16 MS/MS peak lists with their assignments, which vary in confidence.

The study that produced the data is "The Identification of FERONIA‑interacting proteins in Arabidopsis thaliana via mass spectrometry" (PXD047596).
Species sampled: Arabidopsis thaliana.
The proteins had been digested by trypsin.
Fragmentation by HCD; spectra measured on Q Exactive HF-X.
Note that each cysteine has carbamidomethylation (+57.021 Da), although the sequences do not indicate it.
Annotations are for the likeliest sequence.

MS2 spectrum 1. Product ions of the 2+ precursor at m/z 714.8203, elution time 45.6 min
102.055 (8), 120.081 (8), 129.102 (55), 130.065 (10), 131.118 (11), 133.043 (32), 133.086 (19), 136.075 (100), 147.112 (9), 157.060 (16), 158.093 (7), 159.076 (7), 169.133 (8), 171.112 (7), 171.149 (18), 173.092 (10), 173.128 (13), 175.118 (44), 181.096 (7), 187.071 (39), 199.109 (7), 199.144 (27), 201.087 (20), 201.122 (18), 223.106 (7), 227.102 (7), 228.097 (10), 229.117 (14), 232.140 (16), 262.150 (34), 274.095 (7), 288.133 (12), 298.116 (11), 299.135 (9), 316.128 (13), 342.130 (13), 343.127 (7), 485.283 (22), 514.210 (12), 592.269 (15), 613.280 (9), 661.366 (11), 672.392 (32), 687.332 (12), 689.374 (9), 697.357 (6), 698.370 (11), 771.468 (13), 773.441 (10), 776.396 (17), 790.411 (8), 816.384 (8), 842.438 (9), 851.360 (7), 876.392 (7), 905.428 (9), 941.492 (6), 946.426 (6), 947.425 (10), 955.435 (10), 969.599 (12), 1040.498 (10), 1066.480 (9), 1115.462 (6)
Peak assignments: 136.075: immonium Y | 129.102: y1-H2O | 133.043: immonium C(cam) | 201.087: b2 | 173.092: a2 | 955.435: y8 | 147.112: y1 | 102.055: a1 | 1115.462: y9
Top hit: EAICSSLEDYNK
P(correct): 90%

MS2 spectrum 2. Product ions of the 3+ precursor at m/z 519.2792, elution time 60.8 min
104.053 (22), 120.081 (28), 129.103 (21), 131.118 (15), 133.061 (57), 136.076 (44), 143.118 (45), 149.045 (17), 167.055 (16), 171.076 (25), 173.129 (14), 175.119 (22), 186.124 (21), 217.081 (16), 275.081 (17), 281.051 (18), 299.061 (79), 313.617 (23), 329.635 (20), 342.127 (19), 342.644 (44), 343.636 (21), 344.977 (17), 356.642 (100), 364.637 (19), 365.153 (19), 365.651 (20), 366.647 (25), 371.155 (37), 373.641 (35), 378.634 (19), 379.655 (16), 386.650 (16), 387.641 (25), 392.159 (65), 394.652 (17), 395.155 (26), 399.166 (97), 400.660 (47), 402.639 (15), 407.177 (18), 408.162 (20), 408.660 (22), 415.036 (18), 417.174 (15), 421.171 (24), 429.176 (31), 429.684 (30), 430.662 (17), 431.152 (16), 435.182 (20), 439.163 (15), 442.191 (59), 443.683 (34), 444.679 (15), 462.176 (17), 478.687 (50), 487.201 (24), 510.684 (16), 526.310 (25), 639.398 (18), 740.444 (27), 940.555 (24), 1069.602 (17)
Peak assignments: 740.444: y6 | 526.310: y4 | 940.555: y8 | 175.119: y1 | 639.398: y5 | 1069.602: y9
Top hit: ICNVESLTLTHLR
P(correct): 90%

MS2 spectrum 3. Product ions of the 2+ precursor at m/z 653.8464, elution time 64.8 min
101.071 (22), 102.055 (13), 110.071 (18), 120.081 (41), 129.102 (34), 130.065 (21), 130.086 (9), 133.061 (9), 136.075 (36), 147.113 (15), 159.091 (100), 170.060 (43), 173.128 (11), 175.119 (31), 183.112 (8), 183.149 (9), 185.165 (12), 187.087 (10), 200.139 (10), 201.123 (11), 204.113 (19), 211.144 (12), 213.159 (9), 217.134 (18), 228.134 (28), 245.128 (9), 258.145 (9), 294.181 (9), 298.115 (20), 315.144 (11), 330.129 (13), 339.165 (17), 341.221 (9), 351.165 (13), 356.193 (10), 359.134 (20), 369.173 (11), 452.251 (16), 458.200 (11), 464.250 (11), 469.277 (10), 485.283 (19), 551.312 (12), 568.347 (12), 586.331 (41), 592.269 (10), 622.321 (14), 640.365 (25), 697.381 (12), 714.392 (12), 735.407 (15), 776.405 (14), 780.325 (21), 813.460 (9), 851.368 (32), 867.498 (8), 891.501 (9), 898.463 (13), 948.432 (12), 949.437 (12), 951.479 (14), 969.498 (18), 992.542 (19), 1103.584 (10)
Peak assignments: 159.091: immonium W | 120.081: immonium F | 129.102: y1-H2O | 101.071: immonium Q | 298.115: b2-NH3 | 992.542: y9 | 147.113: y1 | 735.407: y6 | 622.321: y5 | 102.055: immonium E | 315.144: b2 | 1103.584: y10-NH3 | 130.086: y1-NH3 | 258.145: int. TGV | 341.221: int. GVLA | 294.181: y2 | 891.501: y8
Top hit: WQTGVLAEQFK
P(correct): 99%

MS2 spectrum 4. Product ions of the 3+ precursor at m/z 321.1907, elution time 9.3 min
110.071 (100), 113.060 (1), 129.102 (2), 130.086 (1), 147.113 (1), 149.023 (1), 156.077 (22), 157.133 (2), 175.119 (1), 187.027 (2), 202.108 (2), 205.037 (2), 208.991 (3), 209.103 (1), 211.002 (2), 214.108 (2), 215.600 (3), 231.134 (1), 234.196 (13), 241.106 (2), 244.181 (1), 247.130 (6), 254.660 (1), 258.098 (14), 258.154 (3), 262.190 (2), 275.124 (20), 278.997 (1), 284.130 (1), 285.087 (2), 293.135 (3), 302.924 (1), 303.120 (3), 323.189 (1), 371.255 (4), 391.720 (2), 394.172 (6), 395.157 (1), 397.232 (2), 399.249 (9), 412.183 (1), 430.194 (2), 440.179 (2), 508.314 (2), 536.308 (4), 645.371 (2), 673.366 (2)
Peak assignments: 110.071: immonium H | 157.133: a2 | 129.102: y1-H2O | 147.113: y1 | 130.086: y1-NH3
Top hit: AIAHHLTAK
P(correct): 60%
Lower-ranked matches: something else (40%)

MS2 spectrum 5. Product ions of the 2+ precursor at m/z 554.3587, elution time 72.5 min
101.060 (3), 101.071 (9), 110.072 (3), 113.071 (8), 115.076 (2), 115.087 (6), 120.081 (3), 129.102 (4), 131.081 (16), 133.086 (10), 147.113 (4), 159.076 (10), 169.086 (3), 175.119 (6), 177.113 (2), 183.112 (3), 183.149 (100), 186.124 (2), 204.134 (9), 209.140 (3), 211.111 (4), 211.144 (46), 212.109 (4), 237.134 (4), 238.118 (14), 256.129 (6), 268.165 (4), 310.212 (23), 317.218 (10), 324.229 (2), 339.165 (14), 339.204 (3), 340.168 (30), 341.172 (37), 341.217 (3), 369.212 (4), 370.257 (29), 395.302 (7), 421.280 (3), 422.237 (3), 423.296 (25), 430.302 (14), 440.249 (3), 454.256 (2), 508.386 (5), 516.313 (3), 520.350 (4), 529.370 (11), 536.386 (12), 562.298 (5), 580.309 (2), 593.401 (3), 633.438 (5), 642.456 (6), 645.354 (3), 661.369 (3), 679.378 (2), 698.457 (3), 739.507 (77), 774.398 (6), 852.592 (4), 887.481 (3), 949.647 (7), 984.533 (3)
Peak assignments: 739.507: y7 | 370.257: y7²⁺ | 423.296: int. LPLV | 310.212: int. PLV | 131.081: a2 | 238.118: b3-H2O | 430.302: y4 | 529.370: y5 | 159.076: b2 | 317.218: y3 | 204.134: y2 | 949.647: y9 | 256.129: b3 | 642.456: y6 | 852.592: y8 | 520.350: int. PLPLV | 129.102: y1-H2O | 147.113: y1 | 369.212: b4 | 421.280: int. PLPL | 341.217: a4 | 593.401: int. PLVLLG | 324.229: int. LPL | 186.124: y2-H2O
Top hit: GTPLPLVLLGK
P(correct): 99%

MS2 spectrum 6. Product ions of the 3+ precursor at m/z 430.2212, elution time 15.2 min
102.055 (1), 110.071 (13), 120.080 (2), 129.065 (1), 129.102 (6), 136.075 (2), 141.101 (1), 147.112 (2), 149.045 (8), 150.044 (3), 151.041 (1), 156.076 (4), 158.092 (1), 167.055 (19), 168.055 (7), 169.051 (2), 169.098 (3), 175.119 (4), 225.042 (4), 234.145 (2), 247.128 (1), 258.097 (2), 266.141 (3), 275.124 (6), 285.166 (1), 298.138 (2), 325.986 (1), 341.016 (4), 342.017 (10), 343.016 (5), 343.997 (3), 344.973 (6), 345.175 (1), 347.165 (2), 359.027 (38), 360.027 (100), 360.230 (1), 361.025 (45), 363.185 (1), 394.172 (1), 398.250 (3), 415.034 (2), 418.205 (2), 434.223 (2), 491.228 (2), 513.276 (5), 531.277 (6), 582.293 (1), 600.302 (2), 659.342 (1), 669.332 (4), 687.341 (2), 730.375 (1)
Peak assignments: 129.102: y1-H2O | 531.277: y5 | 513.276: b5 | 669.332: b7-H2O | 266.141: y5²⁺ | 398.250: b4 | 147.112: y1 | 434.223: y4 | 234.145: y2 | 600.302: b6 | 687.341: b7 | 285.166: b3 | 345.175: y7²⁺ | 582.293: b6-H2O | 102.055: immonium E | 363.185: y3 | 659.342: a7
Top hit: RGAIDSSAPAESK
P(correct): 90%

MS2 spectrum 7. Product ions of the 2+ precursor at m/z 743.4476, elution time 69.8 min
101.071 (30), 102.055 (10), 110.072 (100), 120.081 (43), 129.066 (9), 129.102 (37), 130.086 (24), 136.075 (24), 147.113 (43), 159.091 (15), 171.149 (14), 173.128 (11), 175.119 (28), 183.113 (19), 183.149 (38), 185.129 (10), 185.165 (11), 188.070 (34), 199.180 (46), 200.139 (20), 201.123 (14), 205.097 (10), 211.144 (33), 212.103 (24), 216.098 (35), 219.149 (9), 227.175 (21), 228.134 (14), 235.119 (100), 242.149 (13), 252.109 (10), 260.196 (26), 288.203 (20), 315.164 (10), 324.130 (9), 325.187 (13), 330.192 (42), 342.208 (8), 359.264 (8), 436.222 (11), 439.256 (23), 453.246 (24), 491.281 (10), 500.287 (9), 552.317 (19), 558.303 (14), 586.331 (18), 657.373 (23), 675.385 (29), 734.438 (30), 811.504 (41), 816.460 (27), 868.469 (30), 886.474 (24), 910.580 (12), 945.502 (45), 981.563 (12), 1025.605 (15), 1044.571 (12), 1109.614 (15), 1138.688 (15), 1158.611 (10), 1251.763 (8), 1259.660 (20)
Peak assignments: 110.072: immonium H | 235.119: b2 | 199.180: int. LI-CO | 147.113: y1 | 330.192: b3-H2O | 811.504: y7 | 183.149: int. PL-CO | 129.102: y1-H2O | 211.144: int. PL | 101.071: immonium Q | 868.469: b8-H2O | 734.438: precursor-H2O²⁺ | 675.385: b6 | 260.196: y2 | 453.246: int. PNLQ | 130.086: y1-NH3 | 886.474: b8 | 212.103: int. PN | 657.373: b6-H2O | 439.256: int. PLID | 227.175: int. LI | 200.139: int. NL-CO | 552.317: int. PNLQV | 1109.614: b10-H2O | 1025.605: y9 | 1138.688: y10 | 228.134: int. NL | 558.303: b5-H2O | 325.187: int. PNL | 242.149: int. LQ | 910.580: y8 | 981.563: b9-H2O | 491.281: b9-H2O²⁺ | 500.287: b9²⁺ | 1251.763: y11 | 359.264: y3
Top hit: HPLIDVPNLQVIK
P(correct): 90%

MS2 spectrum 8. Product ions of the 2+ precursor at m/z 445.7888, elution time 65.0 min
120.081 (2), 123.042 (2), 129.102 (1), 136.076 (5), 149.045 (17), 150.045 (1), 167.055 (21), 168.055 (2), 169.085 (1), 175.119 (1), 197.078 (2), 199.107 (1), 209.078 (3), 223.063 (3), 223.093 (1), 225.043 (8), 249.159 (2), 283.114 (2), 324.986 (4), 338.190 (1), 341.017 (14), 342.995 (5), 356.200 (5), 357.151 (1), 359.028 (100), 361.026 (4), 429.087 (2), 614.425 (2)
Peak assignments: 136.076: immonium Y | 249.159: a2 | 614.425: y6 | 129.102: y1-H2O
Top hit: YIILAGLK
P(correct): 60%
Lower-ranked matches: something else (40%)

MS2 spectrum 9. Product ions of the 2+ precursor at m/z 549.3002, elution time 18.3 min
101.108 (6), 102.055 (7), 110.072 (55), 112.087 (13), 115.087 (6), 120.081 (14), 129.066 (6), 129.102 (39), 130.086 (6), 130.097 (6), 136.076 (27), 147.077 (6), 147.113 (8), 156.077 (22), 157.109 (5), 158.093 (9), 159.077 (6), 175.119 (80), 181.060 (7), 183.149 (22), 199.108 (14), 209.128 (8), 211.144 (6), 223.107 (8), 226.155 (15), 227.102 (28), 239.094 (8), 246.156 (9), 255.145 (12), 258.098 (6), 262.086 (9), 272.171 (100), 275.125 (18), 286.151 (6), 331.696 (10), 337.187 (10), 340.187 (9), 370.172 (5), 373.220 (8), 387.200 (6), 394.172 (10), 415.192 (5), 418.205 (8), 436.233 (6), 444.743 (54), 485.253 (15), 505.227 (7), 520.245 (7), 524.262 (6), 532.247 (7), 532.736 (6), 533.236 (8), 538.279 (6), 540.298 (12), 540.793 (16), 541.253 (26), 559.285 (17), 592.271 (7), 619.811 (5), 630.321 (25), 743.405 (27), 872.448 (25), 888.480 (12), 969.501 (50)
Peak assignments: 272.171: y2 | 175.119: y1 | 969.501: y9 | 227.102: int. PE | 743.405: y7 | 872.448: y8 | 630.321: y6 | 559.285: y5 | 540.793: precursor-NH3²⁺ | 226.155: b2 | 485.253: y9²⁺ | 199.108: int. TP | 112.087: immonium R-NH3 | 255.145: y2-NH3 | 540.298: precursor-H2O²⁺ | 337.187: b3-H2O | 158.093: y1-NH3 | 340.187: int. PEL | 373.220: y3 | 209.128: b2-NH3 | 102.055: immonium E | 129.066: int. AG | 101.108: a1 | 157.109: y1-H2O
Top hit: KPELAGETPR
P(correct): 99%

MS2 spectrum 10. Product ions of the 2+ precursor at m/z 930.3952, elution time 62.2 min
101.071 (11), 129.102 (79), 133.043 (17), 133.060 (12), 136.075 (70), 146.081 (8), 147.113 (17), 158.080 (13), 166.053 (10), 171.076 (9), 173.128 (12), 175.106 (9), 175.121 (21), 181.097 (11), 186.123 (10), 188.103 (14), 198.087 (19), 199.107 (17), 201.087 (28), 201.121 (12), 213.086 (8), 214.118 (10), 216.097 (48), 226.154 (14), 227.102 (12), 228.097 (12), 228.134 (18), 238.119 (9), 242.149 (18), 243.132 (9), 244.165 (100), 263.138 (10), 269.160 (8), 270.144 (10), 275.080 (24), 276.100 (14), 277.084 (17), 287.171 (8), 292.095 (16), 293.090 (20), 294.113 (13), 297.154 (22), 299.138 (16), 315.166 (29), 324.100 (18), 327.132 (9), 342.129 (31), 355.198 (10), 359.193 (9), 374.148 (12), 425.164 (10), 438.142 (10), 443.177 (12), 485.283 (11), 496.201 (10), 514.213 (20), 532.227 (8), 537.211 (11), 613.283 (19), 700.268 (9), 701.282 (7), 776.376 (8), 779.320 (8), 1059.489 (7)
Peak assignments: 244.165: y2 | 129.102: y1-H2O | 133.043: immonium C(cam) | 147.113: y1 | 292.095: b3 | 226.154: y2-H2O | 228.097: b3-CH4SO | 359.193: y3
Top hit: SGM[Oxidation]SSASLCM[Oxidation]ENTLDPK
P(correct): 90%

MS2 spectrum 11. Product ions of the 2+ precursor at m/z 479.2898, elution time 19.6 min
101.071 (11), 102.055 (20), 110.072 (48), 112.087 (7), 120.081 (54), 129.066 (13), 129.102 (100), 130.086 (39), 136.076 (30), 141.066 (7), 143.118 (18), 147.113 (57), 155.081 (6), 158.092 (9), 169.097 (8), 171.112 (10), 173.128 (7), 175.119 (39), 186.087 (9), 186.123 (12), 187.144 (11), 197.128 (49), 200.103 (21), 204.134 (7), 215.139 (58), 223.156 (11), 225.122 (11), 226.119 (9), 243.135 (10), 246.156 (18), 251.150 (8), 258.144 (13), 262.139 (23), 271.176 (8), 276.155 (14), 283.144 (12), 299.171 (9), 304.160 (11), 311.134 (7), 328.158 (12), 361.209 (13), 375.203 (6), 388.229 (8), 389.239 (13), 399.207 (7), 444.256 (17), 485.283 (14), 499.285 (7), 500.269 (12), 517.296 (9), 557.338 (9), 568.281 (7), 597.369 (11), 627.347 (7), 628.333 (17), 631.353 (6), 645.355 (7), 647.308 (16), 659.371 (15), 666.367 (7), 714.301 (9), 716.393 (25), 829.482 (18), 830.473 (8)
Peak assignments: 129.102: y1-H2O | 147.113: y1 | 130.086: y1-NH3 | 262.139: y2 | 829.482: y9 | 659.371: y7 | 361.209: y3 | 186.123: b2 | 597.369: b7 | 169.097: b2-NH3
Top hit: KGIGAGIVDK
P(correct): 99%

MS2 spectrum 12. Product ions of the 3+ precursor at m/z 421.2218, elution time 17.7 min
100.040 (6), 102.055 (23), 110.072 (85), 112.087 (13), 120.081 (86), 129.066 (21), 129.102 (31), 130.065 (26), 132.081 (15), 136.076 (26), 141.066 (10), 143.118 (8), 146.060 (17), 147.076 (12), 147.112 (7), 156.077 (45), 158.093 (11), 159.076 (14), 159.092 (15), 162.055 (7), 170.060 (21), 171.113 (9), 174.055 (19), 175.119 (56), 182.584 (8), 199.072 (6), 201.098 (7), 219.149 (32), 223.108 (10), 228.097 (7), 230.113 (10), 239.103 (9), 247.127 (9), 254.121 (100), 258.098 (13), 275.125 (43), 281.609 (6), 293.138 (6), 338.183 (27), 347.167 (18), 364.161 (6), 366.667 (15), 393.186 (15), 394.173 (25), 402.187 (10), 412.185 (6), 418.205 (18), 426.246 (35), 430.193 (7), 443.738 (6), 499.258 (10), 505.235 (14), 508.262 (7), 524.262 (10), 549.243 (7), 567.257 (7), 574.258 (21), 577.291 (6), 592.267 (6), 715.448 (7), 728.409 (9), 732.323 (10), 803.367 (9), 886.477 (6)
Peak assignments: 120.081: immonium F | 175.119: y1 | 426.246: y4 | 219.149: a2 | 102.055: immonium E | 112.087: immonium R-NH3 | 158.093: y1-NH3 | 499.258: y10-H2O²⁺ | 728.409: y7 | 508.262: y10²⁺ | 443.738: y9²⁺ | 886.477: y9
Top hit: FVESASSKPGPR
P(correct): 90%

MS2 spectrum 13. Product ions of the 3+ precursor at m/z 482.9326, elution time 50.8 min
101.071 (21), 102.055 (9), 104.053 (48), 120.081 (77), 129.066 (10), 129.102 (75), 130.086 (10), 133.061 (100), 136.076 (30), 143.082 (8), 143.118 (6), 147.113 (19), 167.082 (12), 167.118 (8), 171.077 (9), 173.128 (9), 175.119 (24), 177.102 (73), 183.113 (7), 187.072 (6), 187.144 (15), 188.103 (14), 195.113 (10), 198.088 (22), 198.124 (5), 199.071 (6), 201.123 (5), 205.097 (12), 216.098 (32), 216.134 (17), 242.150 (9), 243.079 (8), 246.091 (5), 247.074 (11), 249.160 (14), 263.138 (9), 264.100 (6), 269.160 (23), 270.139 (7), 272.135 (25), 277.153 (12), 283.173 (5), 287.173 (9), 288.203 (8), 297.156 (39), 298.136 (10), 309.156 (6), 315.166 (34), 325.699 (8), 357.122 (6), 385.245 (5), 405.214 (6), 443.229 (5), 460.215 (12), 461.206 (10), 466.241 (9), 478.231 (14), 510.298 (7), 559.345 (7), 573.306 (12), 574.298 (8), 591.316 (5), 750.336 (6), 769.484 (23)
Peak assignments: 120.081: immonium F | 129.102: y1-H2O | 177.102: a2 | 769.484: y7 | 147.113: y1 | 205.097: b2 | 130.086: y1-NH3 | 102.055: immonium E | 559.345: y5 | 385.245: y7²⁺
Top hit: GFEESKPIVEALK
P(correct): 90%

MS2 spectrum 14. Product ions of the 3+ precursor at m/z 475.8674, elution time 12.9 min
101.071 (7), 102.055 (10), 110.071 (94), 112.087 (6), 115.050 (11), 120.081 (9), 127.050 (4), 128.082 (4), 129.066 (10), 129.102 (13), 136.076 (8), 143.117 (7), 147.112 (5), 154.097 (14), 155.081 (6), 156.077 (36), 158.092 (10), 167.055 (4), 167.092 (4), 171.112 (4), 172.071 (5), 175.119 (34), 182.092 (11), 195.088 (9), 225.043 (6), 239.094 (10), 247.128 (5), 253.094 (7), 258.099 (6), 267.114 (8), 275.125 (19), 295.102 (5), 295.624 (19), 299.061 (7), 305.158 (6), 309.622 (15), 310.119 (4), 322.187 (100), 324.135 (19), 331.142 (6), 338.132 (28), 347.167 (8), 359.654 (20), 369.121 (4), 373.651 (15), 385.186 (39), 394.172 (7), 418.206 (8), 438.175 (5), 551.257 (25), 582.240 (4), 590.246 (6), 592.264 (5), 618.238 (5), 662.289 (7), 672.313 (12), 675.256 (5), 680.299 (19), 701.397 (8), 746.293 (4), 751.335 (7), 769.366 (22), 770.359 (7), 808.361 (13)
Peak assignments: 322.187: y2 | 110.071: immonium H | 175.119: y1 | 338.132: b8²⁺ | 551.257: y5 | 680.299: y6 | 373.651: b9²⁺ | 309.622: b7²⁺ | 808.361: y8 | 115.050: b2 | 102.055: immonium E | 129.066: int. GA | 158.092: y1-NH3 | 195.088: int. HG | 120.081: immonium F | 662.289: y6-H2O | 101.071: int. GA-CO | 253.094: int. DH | 751.335: y7 | 112.087: immonium R-NH3 | 305.158: y2-NH3 | 590.246: a7 | 438.175: b10²⁺ | 618.238: b7 | 675.256: b8 | 172.071: b3 | 167.092: int. HG-CO | 746.293: b9
Top hit: GGGDHGHGAEGGDFR
P(correct): 99%

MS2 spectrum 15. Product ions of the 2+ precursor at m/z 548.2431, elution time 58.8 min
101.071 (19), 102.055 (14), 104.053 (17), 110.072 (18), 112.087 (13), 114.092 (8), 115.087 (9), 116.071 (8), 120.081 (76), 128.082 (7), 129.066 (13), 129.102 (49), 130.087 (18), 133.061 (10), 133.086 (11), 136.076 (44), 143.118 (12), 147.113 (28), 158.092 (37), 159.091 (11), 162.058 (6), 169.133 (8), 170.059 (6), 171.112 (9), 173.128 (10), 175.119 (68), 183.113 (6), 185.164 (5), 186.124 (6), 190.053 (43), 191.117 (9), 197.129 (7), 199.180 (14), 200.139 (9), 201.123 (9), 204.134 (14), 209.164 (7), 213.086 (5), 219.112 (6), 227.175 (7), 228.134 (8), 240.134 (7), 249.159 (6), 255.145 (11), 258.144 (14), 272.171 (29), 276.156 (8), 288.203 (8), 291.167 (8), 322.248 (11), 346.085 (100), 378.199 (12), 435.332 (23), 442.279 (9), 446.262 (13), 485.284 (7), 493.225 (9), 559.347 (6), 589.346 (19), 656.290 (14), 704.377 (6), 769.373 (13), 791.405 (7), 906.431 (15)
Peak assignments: 120.081: immonium F | 175.119: y1 | 190.053: b1 | 158.092: y1-NH3 | 272.171: y2 | 589.346: y5 | 104.053: immonium M | 906.431: y8 | 112.087: immonium R-NH3 | 255.145: y2-NH3 | 442.279: y4 | 791.405: y7 | 162.058: a1 | 704.377: y6
Top hit: [Acetyl]-M[Oxidation]DSDFGIPR
P(correct): 99%

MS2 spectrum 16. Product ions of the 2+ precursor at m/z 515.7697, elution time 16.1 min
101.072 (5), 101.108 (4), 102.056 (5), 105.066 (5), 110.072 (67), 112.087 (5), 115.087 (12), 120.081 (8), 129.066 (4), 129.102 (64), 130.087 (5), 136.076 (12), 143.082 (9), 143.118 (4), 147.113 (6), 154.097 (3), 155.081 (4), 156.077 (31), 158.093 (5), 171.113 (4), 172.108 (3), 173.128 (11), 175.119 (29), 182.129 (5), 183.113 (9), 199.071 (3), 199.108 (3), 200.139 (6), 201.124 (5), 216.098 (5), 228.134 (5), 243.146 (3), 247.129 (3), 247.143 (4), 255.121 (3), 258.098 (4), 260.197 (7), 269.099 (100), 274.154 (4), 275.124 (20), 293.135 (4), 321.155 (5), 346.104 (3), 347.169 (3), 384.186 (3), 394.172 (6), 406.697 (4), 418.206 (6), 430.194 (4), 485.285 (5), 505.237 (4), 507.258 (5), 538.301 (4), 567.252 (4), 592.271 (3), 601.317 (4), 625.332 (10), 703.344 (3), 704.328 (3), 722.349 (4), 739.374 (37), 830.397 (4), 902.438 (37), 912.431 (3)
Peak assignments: 739.374: y6 | 902.438: y7 | 175.119: y1 | 136.076: immonium Y | 625.332: y5 | 507.258: precursor-NH3²⁺ | 158.093: y1-NH3 | 112.087: immonium R-NH3 | 321.155: y2-NH3 | 538.301: y4 | 722.349: y6-NH3 | 101.108: a1 | 274.154: b2-H2O
Top hit: KYNSTVYR
P(correct): 99%